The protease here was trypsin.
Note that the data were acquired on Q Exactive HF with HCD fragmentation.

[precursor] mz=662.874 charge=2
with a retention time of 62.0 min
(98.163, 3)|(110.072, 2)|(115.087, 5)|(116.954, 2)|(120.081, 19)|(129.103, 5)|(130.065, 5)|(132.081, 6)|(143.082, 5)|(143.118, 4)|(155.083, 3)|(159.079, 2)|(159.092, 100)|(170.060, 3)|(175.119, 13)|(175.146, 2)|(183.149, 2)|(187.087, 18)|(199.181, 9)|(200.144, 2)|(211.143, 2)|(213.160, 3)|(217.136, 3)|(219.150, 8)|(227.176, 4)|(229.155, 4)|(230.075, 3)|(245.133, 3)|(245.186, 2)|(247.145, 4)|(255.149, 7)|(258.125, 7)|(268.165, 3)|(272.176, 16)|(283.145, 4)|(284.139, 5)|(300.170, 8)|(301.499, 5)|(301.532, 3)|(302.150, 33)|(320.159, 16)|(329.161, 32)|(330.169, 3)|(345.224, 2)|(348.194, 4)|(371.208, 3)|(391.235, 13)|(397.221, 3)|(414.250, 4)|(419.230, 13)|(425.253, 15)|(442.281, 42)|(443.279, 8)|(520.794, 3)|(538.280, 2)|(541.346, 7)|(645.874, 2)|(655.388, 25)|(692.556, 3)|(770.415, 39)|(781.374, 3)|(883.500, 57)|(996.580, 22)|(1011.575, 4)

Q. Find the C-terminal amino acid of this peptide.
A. Arginine (R).

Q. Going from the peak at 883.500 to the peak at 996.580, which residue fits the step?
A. With a residue mass of 113.084, leucine or isoleucine (L/I) matches the gap of 113.080.

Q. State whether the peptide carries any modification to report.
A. The answer is no.

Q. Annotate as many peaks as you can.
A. a(2) (115.087), b(2) (143.082), int. PG (155.083), imm(W) (159.092), y(1) (175.119), int. LL-28 (199.181), int. LL (227.176), int. AW (258.125), int. PGL (268.165), int. WL-28 (272.176), int. WL (300.170), b(3) (329.161), y(3) (345.224), int. AWL (371.208), y(4)-17 (425.253), y(4) (442.281), y(5) (541.346), y(6) (655.388), y(7) (770.415), y(8) (883.500), y(9) (996.580)

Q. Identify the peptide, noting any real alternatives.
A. AAWLLDNVPGLR
Confidence in the match: confident, 99%